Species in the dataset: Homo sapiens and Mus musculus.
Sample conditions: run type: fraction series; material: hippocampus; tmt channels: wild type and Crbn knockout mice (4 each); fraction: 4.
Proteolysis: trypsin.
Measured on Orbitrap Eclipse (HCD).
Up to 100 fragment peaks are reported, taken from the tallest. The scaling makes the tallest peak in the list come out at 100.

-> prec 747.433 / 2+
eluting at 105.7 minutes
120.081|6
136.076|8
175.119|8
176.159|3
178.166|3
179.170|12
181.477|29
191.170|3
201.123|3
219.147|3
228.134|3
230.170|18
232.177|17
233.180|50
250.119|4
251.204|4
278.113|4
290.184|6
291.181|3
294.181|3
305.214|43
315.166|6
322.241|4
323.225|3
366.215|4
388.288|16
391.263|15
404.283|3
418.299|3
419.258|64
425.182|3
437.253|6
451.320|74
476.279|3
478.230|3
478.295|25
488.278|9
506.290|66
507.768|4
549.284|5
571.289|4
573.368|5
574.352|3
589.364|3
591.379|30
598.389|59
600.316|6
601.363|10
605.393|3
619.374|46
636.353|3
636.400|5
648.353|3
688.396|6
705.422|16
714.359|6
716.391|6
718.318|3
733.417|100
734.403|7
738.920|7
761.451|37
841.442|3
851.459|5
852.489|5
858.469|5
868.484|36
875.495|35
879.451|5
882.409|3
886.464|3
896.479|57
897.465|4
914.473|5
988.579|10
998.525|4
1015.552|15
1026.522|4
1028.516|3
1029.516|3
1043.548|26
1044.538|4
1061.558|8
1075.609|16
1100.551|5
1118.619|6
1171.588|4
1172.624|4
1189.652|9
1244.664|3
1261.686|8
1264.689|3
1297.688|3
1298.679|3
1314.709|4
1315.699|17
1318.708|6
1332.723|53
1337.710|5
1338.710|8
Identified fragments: 451.320 (y1 +K[+304.2071]) | 598.389 (y2 +F) | 761.451 (y3 +Y) | 875.495 (y4 +N) | 988.579 (y5 +L) | 1075.609 (y6 +S) | 419.258 (b1 +[+304.2071]-N) | 506.290 (b2 +S) | 619.374 (b3 +L) | 733.417 (b4 +N) | 896.479 (b5 +Y) | 1043.548 (b6 +F) | 858.469 (y4-NH3) | 488.278 (b2-H2O) | 601.363 (b3-H2O) | 716.391 (b4-NH3) | 879.451 (b5-NH3) | 1026.522 (b6-NH3) | 391.263 (a1) | 478.295 (a2) | 591.379 (a3) | 705.422 (a4) | 868.484 (a5) | 1015.552 (a6) | 738.920 (prec-NH3++) | 201.123 (int SL) | 228.134 (int LN) | 250.119 (int NY-CO) | 278.113 (int NY) | 315.166 (int SLN) | 425.182 (int NYF) | 478.230 (int SLNY) | 120.081 (F immonium) | 136.076 (Y immonium) | 305.214 (tag ion)
Assignment: [+304.2071]-NSLNYFK[+304.2071] (99%)
Chemical formula: C57[13C]14H110N12[15N]4O18 | Monoisotopic mass: 1492.8535 Da | Intensity explained: 65% | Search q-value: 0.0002 | Measured neutral mass: 1492.851 Da